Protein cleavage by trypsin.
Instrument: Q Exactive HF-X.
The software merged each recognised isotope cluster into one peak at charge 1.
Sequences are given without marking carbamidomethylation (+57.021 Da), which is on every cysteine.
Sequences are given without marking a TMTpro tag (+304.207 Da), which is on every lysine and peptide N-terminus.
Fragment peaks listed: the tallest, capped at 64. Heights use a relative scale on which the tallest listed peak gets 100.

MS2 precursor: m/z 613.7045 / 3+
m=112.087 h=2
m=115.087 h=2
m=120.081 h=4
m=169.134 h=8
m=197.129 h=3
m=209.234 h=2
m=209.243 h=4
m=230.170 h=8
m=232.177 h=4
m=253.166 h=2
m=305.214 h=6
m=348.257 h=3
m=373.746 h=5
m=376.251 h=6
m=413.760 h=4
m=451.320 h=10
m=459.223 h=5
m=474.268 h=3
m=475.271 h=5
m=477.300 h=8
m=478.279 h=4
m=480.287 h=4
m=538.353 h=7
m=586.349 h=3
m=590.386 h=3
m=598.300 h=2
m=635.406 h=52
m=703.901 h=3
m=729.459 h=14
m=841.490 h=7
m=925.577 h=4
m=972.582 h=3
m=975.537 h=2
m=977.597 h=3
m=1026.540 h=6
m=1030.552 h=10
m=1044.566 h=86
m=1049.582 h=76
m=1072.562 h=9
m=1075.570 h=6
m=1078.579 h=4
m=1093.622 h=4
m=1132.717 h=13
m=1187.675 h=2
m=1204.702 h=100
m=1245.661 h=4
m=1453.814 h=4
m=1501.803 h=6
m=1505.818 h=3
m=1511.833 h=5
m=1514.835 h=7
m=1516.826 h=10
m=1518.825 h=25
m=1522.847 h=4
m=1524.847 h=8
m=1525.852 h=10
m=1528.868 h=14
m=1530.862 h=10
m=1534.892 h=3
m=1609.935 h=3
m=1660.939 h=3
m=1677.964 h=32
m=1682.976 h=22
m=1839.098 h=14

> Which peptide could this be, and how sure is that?
ATIRPVFDPSK
Posterior probability: 0.99

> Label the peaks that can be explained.
m/z 112.087: immonium R-NH3
m/z 120.081: immonium F
m/z 305.214: whole tag
m/z 348.257: a1
m/z 373.746: b4²⁺
m/z 376.251: b1
m/z 413.760: b5-NH3²⁺
m/z 451.320: y1
m/z 459.223: PVFD internal
m/z 477.300: b2
m/z 538.353: y2
m/z 590.386: b3
m/z 635.406: y3
m/z 729.459: b4-NH3
m/z 925.577: b6-NH3
m/z 1093.622: y7
m/z 1187.675: b8-NH3
m/z 1204.702: b8
m/z 1839.098: precursor

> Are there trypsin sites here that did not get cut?
No missed sites.